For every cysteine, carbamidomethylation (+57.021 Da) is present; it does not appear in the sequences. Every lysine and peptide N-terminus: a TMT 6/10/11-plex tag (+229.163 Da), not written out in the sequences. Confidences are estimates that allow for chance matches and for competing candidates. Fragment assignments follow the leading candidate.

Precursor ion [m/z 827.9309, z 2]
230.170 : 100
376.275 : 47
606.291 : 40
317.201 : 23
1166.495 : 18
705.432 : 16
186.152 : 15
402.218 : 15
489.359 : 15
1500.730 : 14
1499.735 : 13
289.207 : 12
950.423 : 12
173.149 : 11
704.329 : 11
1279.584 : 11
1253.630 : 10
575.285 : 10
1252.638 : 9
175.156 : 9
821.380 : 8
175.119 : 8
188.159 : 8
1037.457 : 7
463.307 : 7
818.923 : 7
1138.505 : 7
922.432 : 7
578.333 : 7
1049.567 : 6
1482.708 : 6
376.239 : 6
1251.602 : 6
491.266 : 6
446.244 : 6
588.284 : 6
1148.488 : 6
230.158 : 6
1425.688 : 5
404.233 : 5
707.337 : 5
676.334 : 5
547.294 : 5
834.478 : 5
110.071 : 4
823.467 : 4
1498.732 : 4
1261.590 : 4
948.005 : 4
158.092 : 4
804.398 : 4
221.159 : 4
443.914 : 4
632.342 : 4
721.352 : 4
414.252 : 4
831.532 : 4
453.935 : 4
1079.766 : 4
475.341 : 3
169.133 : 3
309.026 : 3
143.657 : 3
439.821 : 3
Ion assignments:
ion	m/z
whole tag	230.17
a1+	289.21
b1+	317.20
a2+	376.24
y1+	376.28
b2+	404.23
y2+	489.36
b3+	491.27
b4-H2O+	588.28
b4+	606.29
y4+	705.43
b5+	707.34
parent-H2O++	818.92
b6+	821.38
y5+	834.48
a7+	922.43
b7+	950.42
b8+	1037.46
y7+	1049.57
a9+	1138.51
b9-H2O+	1148.49
b9+	1166.50
b10+	1279.58
Potential peptides:
1) SSSDTNESEIK | very strong
Modifications: only the fixed ones
Theoretical neutral mass: 1653.8463 Da
Error: +0.6 ppm
Share of listed intensity explained: 59%
Bonds covered: 10 of 10
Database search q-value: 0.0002
Protein match: Ribonucleoside-diphosphate reductase subunit M2 B (RRM2B, Q7LG56)
Observed mass: 1653.847 Da
Order taken from the database: none

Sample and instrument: Sample from Homo sapiens. Digestion: trypsin. The peptides were measured on Q Exactive.